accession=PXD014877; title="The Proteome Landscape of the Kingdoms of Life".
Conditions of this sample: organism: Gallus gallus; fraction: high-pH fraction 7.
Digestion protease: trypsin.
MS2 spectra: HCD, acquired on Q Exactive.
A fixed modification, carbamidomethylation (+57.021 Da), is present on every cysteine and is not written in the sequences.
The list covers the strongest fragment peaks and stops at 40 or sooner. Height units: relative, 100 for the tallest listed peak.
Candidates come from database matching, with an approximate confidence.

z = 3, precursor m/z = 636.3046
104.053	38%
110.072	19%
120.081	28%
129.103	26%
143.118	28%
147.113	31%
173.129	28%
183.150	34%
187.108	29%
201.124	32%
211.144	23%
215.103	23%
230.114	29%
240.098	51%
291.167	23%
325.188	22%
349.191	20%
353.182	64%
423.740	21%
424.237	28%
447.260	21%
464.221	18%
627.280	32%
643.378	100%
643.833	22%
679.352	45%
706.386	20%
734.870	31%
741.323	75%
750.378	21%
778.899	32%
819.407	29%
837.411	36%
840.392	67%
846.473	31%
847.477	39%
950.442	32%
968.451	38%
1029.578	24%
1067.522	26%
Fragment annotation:
* 741.323 = y6
* 840.392 = y7
* 968.451 = b9
* 104.053 = immonium M
* 837.411 = b8
* 201.124 = y2-NH3
* 950.442 = b9-H2O
* 627.280 = y5
* 147.113 = y1
* 819.407 = b8-H2O
* 187.108 = int VS
* 143.118 = a2
* 1067.522 = b10
* 129.103 = y1-H2O
* 215.103 = int DV
* 750.378 = b7
* 349.191 = y3
* 110.072 = immonium H
* 464.221 = y4
Peptide matches:
* GIDIHDVSMVVNYDMAK - confident, 99%
PTMs: none | Theoretical neutral mass: 1905.8965 Da | Precursor error: -2.4 ppm | Explained intensity: 46% | Cleavages seen: 9 of 16 | Taxon: Gallus gallus | Precursor neutral mass: 1905.892 Da | Order taken from the database: G1-V7, M15-A16